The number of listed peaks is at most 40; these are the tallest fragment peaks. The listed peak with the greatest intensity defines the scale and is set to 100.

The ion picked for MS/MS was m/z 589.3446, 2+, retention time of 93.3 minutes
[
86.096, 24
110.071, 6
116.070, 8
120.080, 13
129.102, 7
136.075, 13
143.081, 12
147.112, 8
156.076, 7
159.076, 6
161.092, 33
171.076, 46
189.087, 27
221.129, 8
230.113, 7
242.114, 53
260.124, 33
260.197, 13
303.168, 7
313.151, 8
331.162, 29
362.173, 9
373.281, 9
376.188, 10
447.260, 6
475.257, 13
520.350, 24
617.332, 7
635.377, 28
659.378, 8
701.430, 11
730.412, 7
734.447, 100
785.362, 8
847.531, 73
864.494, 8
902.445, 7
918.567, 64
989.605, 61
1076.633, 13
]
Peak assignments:
147.112  y1
260.197  y2
373.281  y3
520.350  y4
635.377  y5
734.447  y6
847.531  y7
918.567  y8
989.605  y9
1076.633  y10
189.087  b2
260.124  b3
331.162  b4
129.102  y1-H2O
171.076  b2-H2O
242.114  b3-H2O
313.151  b4-H2O
161.092  a2
303.168  a4
143.081  int. AA
159.076  int. SA
230.113  int. SAA
362.173  int. VDF
376.188  int. DFL
475.257  int. IVDF
86.096  immonium L/I
120.080  immonium F
Putative IDs:
1. TSAAIVDFLLK, high, 99%
Formula: C55H92N12O16
Matched intensity: 88%
Bond coverage: 10 of 10
Protein: Thioredoxin domain-containing protein (TGME49_258826, S8F409)
Position in protein: 281-291
Organism: Toxoplasma gondii
Residues the ladder does not order: none

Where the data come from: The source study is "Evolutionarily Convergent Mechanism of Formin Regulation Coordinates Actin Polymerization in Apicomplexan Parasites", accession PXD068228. Biological source: Toxoplasma gondii ME49. Experimental condition: strain: ME49; extract: in-gel tryptic digest. The protease here was trypsin. Tandem mass spectra were obtained on Orbitrap Eclipse.